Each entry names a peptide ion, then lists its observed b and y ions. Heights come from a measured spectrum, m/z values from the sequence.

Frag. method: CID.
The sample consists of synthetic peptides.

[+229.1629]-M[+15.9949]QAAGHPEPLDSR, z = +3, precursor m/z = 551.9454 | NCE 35
245.635   0.020 <y4++>
262.151   0.340 <y2>
407.209   0.200 <y7++>
421.213   0.110 <b6++>
534.261   0.140 <b8++>
587.315   0.120 <y5>
639.329   0.010 <b10++>
647.338   0.030 <b4>
696.843   1.000 <b11++>
704.360   0.080 <b5>
716.357   0.010 <y6>
813.410   0.210 <y7>
841.419   0.100 <b6>

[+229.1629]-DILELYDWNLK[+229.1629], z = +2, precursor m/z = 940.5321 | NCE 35
345.197   0.210 <b1>
376.276   0.150 <y1>
458.281   0.180 <b2>
489.360   0.110 <y2>
571.365   0.240 <b3>
603.403   0.120 <y3>
700.408   0.580 <b4>
789.482   0.980 <y4>
813.492   0.420 <b5>
904.509   0.320 <y5>
976.555   0.210 <b6>
1067.572   0.460 <y6>
1091.582   1.000 <b7>
1180.656   0.390 <y7>
1277.661   0.090 <b8>
1309.699   0.240 <y8>
1391.704   0.150 <b9>
1422.783   0.240 <y9>
1504.788   0.130 <b10>
1535.867   0.120 <y10>

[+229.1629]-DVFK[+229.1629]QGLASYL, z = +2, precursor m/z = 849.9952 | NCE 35
295.165   0.010 <y2>
345.197   0.140 <b1>
444.266   0.070 <b2>
538.829   0.150 <b5++>
567.340   0.280 <b6++>
591.334   0.070 <b3>
623.882   0.640 <b7++>
659.400   0.850 <b8++>
702.916   1.000 <b9++>
751.398   0.020 <y7>
784.448   0.550 <b10++>
948.592   0.070 <b4>
1076.651   0.050 <b5>
1108.656   0.070 <y8>
1133.672   0.030 <b6>
1246.756   0.040 <b7>
1255.725   0.070 <y9>
1317.793   0.020 <b8>
1354.793   0.070 <y10>
1404.825   0.010 <b9>

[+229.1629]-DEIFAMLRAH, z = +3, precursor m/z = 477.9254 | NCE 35
156.077   0.100 <y1>
227.114   0.030 <y2>
248.653   0.050 <y4++>
314.173   0.170 <y5++>
345.197   0.110 <b1>
349.692   0.400 <y6++>
383.215   0.260 <y3>
423.226   0.290 <y7++>
496.299   0.640 <y4>
544.289   0.010 <y9++>
587.324   0.900 <b3>
603.331   0.300 <b8++>
627.340   0.660 <y5>
638.850   1.000 <b9++>
698.377   0.530 <y6>
734.392   0.510 <b4>
805.429   0.390 <b5>
845.445   0.080 <y7>
936.470   0.080 <b6>

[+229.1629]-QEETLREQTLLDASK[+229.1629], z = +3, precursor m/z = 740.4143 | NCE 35
358.229   0.040 <b1>
376.276   0.070 <y1>
463.308   0.080 <y2>
487.271   0.060 <b2>
493.777   0.050 <b6++>
534.345   0.450 <y3>
558.298   0.040 <b7++>
616.314   0.080 <b3>
617.348   0.020 <y9++>
622.328   0.040 <b8++>
649.372   0.160 <y4>
672.852   0.070 <b9++>
695.399   0.020 <y10++>
717.362   0.060 <b4>
729.393   0.070 <b10++>
762.456   0.100 <y5>
785.936   0.080 <b11++>
802.464   0.120 <y12++>
830.446   0.040 <b5>
843.449   1.000 <b12++>
866.986   0.100 <y13++>
875.540   0.050 <y6>
878.968   0.070 <b13++>
922.484   0.070 <b14++>
931.507   0.140 <y14++>
976.588   0.030 <y7>
986.547   0.060 <b6>
1104.646   0.020 <y8>
1233.689   0.010 <y9>

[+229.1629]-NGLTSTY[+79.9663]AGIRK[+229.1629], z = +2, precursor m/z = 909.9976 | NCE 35
344.213   0.240 <b1>
376.276   1.000 <y1>
401.235   0.300 <b2>
514.319   0.390 <b3>
532.377   0.260 <y2>
602.818   0.150 <y8++>
615.366   0.290 <b4>
645.461   0.100 <y3>
653.342   0.050 <y9++>
702.398   0.460 <b5>
709.884   0.140 <y10++>
722.363   0.160 <b11++>
738.395   0.230 <y11++>
773.519   0.430 <y5>
803.446   0.200 <b6>
1016.549   0.160 <y6>
1046.476   0.140 <b7>
1117.513   0.260 <b8>
1174.534   0.140 <b9>
1204.629   0.260 <y8>
1287.618   0.130 <b10>
1305.677   0.320 <y9>
1418.761   0.100 <y10>
1443.719   0.410 <b11>
1475.782   0.210 <y11>

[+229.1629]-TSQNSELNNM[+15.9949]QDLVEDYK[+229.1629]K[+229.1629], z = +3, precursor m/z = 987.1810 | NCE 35
376.276   0.222 <y1>
448.802   1.000 <y3++>
506.316   0.222 <y4++>
570.837   0.111 <y5++>
660.351   0.111 <b4>
676.913   0.667 <y7++>
733.534   0.111 <y2>
734.427   0.111 <y8++>
876.426   0.444 <b6>
989.510   0.111 <b7>
1011.624   0.222 <y4>
1103.553   0.222 <b8>
1140.667   0.333 <y5>
1217.596   0.111 <b9>
1239.735   0.222 <y6>
1292.634   0.222 <b18++>
1607.717   0.111 <b12>

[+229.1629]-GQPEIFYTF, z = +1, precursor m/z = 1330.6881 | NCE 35
415.250   0.200 <b2>
512.303   0.020 <b3>
641.346   0.480 <b4>
754.430   0.640 <b5>
901.498   0.810 <b6>
916.445   0.120 <y7>
1044.504   0.010 <y8>
1064.561   1.000 <b7>
1165.609   0.690 <b8>

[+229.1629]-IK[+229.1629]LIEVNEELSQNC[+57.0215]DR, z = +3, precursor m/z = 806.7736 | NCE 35
343.254   0.050 <b1>
350.760   0.120 <b2++>
407.302   0.290 <b3++>
450.177   0.100 <y3>
463.844   0.390 <b4++>
528.365   0.780 <b5++>
564.219   0.180 <y4>
577.899   0.240 <b6++>
632.765   0.010 <y10++>
634.921   0.490 <b7++>
692.278   0.100 <y5>
699.442   0.620 <b8++>
700.512   0.160 <b2>
746.820   0.010 <y12++>
763.963   1.000 <b9++>
779.310   0.430 <y6>
813.596   0.040 <b3>
820.505   0.400 <b10++>
864.021   0.180 <b11++>
892.394   0.250 <y7>
926.680   0.050 <b4>
928.051   0.090 <b12++>
1021.437   0.200 <y8>
1038.533   0.070 <y15++>
1055.723   0.070 <b5>
1065.088   0.030 <b14++>
1122.601   0.490 <b15++>
1150.479   0.110 <y9>
1154.791   0.060 <b6>
1264.522   0.160 <y10>
1268.834   0.020 <b7>
1363.591   0.090 <y11>
1397.877   0.020 <b8>
1492.633   0.090 <y12>
1605.717   0.010 <y13>
1640.004   0.010 <b10>

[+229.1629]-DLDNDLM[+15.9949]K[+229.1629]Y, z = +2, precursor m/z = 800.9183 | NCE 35
345.197   0.210 <b1>
457.746   0.010 <y5++>
458.281   0.100 <b2>
539.339   0.120 <y2>
572.281   0.070 <y7++>
573.308   1.000 <b3>
686.374   0.080 <y3>
687.351   0.260 <b4>
710.381   0.310 <b8++>
802.378   0.090 <b5>
914.485   0.040 <y5>
915.462   0.120 <b6>
1028.528   0.520 <y6>
1062.497   0.060 <b7>
1143.555   0.080 <y7>
1256.639   0.090 <y8>

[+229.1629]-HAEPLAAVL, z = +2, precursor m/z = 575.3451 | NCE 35
231.170   0.030 <y2>
389.226   0.040 <b5++>
424.745   0.270 <b6++>
438.266   0.010 <b2>
460.264   1.000 <b7++>
509.798   0.790 <b8++>
583.381   0.030 <y6>
777.446   0.020 <b5>
848.483   0.050 <b6>
919.520   0.130 <b7>

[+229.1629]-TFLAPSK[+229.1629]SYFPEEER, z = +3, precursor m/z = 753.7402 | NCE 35
304.162   0.455 <y2>
331.218   0.131 <b1>
433.204   0.202 <y3>
478.286   0.212 <b2>
485.219   0.040 <y7++>
562.247   0.030 <y4>
591.370   0.364 <b3>
602.379   0.283 <b7++>
645.895   0.172 <b8++>
659.299   0.263 <y5>
662.407   0.586 <b4>
707.364   0.091 <y9++>
727.426   0.606 <b9++>
759.460   0.020 <b5>
799.407   0.535 <y11++>
800.961   1.000 <b10++>
806.368   0.141 <y6>
834.925   0.303 <y12++>
846.492   0.030 <b6>
849.487   0.051 <b11++>
891.467   0.364 <y13++>
914.008   0.404 <b12++>
965.001   0.434 <y14++>
969.431   0.202 <y7>
978.530   0.768 <b13++>
1043.051   0.778 <b14++>
1056.463   0.162 <y8>
1290.782   0.010 <b8>
1453.846   0.010 <b9>
1500.753   0.020 <y10>
1597.806   0.051 <y11>
1600.914   0.020 <b10>
1668.843   0.020 <y12>
1928.996   0.010 <y14>

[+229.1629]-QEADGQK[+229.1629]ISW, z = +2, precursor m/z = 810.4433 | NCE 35
358.229   0.120 <b1>
487.271   0.200 <b2>
558.308   0.080 <b3>
608.340   0.640 <b7++>
664.882   0.630 <b8++>
673.335   1.000 <b4>
708.398   0.480 <b9++>
730.357   0.030 <b5>
762.471   0.090 <y4>
858.415   0.080 <b6>
890.530   0.020 <y5>
947.551   0.890 <y6>
1062.578   0.120 <y7>
1133.615   0.190 <y8>
1262.658   0.130 <y9>